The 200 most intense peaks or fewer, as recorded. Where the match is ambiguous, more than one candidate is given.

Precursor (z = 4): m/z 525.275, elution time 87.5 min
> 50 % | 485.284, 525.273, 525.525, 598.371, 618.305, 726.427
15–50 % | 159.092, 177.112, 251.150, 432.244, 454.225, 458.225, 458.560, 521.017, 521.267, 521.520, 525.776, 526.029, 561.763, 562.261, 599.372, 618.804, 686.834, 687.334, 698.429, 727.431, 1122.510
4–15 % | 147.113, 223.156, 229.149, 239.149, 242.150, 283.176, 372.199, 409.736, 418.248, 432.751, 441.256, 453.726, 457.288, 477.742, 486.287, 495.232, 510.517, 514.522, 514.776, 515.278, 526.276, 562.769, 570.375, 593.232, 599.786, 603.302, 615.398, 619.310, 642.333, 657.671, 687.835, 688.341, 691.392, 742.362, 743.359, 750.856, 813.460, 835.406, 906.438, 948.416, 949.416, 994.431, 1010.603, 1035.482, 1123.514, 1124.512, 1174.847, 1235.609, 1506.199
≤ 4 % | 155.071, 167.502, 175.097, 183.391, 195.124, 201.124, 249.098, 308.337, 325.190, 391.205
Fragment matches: 147.113 y1, 835.406 y5, 906.438 y6, 453.726 y6 2+, 1035.482 y7, 1122.510 y8, 561.763 y8 2+, 1235.609 y9, 618.305 y9 2+, 686.834 y10 2+, 458.225 y10 3+, 750.856 y11 2+, 372.199 b3, 485.284 b4, 598.371 b5, 726.427 b6, 432.244 b7 2+, 457.288 a4, 570.375 a5, 698.429 a6, 521.017 precursor-NH3 4+, 525.273 precursor 4+, 201.124 int. LS, 223.156 int. HL-CO, 242.150 int. LQ, 251.150 int. HL, 159.092 imm W, 458.560 y10 3+ 13C, 486.287 b4 13C, 521.267 precursor-NH3 4+ 13C, 521.520 precursor-NH3 4+ 13C2, 525.525 precursor 4+ 13C, 525.776 precursor 4+ 13C2, 526.029 precursor 4+ 13C3, 562.261 y8 2+ 13C, 599.372 b5 13C, 618.804 y9 2+ 13C, 619.310 y9 2+ 13C2, 687.334 y10 2+ 13C, 687.835 y10 2+ 13C2, 688.341 y10 2+ 13C3, 727.431 b6 13C, 1123.514 y8 13C, 1124.512 y8 13C2
Ranked matches:
* (carb)-ARTILQHLSEAWRC(cam)WK, probability 99%
Mods: carbamylation on the N-terminus and carbamidomethylation on C14
Molecular formula: C93H144N30O24S
Bonds covered: 10 of 15
Protein: Pre-mRNA-processing-splicing factor 8 (PRPF8, Q6P2Q9)
Residues: 706-721
Species: Homo sapiens
Neutral mass: 2097.071 Da
Residues whose order the peaks leave open: A1-T3, W12-W15

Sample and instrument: Taxonomy: Homo sapiens. Sample conditions: strain: U2OS; treatment: hydroxyurea; time: 2 h; extract: His10-SUMO-2 conjugate purification (denaturing). Digestion of the proteins employed trypsin. Fragmentation technique: HCD.